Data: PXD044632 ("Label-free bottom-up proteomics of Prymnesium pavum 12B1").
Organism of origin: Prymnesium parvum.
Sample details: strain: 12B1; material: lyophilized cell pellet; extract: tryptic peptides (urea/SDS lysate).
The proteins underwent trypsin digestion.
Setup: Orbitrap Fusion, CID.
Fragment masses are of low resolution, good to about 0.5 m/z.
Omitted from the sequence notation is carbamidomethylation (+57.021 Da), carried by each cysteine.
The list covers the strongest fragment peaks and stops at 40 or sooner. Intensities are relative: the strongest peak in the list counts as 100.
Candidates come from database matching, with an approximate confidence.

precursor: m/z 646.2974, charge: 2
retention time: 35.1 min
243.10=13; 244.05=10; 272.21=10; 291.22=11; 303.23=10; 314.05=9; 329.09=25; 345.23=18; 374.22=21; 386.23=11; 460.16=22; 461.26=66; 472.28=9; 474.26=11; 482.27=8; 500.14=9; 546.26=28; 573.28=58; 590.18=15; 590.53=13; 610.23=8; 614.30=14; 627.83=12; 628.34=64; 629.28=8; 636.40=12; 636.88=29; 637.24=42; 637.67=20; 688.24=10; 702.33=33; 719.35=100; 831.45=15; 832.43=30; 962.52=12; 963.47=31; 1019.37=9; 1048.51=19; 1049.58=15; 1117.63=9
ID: AEQMIEESAQR
Estimated probability: 99%
Formula: C51H86N16O21S; Monoisotopic mass: 1290.5874 Da; Explained intensity: 59%; Bonds covered: 9 of 10; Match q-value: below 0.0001; From protein: Calmodulin (AB1Y20_022751, A0AB34JJV4); Location: 965-975; Species: Prymnesium parvum; Measured neutral mass: 1290.580 Da
Explained peaks: y6 = 719.35; y4 = 461.26; b5 = 573.28; precursor-H2O^2 = 637.24; b6 = 702.33; y8 = 963.47; y7 = 832.43; y9^2 = 546.26; b3 = 329.09; b4 = 460.16; y3 = 374.22; b7 = 831.45; y5 = 590.18; y2 = 303.23; b10 = 1117.63; y8^2 = 482.27